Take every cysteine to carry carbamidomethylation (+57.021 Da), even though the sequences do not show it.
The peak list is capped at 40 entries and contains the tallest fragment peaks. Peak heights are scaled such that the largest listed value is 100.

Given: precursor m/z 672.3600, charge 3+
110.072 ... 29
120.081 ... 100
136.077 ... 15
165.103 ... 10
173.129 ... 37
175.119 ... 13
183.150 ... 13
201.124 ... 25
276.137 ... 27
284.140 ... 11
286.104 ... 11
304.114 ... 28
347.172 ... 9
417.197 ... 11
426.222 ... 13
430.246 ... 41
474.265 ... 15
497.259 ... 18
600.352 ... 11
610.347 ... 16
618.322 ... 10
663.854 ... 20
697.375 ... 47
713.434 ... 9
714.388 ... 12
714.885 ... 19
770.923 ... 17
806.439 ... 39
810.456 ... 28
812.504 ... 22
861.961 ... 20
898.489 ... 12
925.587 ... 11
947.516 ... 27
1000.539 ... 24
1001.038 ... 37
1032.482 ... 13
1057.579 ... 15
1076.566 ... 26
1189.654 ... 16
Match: GAFQALTHLEHLSLAHNR (confidence 99%)
Theoretical neutral mass: 2014.0497 Da; Bond coverage: 14 of 17; Species: Homo sapiens; Measured neutral mass: 2014.058 Da; Order taken from the database: G1-F3, H16-N17
Labelled peaks:
| m/z | ion |
|---|---|
| 110.072 | immonium H |
| 120.081 | immonium F |
| 173.129 | int LS-CO |
| 175.119 | y1 |
| 201.124 | int LS |
| 276.137 | b3 |
| 347.172 | int AFQ |
| 426.222 | y3 |
| 474.265 | y8^2 |
| 497.259 | y4 |
| 610.347 | y5 |
| 663.854 | y11^2 |
| 697.375 | y6 |
| 714.388 | y12^2 |
| 714.885 | y12^2 13C |
| 770.923 | y13^2 |
| 806.439 | y14^2 |
| 810.456 | y7 |
| 861.961 | y15-NH3^2 |
| 947.516 | y8 |
| 1076.566 | y9 |
| 1189.654 | y10 |

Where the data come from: Source organism: Homo sapiens. The data were collected using HCD fragmentation.